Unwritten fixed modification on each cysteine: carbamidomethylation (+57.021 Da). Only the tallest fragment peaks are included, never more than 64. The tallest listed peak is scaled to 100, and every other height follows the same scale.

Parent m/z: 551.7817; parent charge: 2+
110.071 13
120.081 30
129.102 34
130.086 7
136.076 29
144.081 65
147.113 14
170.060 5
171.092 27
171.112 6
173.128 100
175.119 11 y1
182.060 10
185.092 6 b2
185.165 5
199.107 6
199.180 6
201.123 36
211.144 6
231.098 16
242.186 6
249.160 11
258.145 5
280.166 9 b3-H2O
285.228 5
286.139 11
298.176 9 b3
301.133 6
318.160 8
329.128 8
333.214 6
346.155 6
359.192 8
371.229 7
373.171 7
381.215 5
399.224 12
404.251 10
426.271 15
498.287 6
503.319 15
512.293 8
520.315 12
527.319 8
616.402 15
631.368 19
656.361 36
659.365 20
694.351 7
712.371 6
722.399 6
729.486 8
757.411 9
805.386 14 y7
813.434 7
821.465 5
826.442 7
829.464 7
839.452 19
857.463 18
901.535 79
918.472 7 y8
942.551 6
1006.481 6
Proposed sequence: SPIAMEEGLR (30%); alternatively something else (70%)

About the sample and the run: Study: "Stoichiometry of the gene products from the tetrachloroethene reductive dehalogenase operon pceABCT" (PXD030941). Proteins were subjected to digestion with trypsin. Instrument of acquisition: Orbitrap Exploris 480.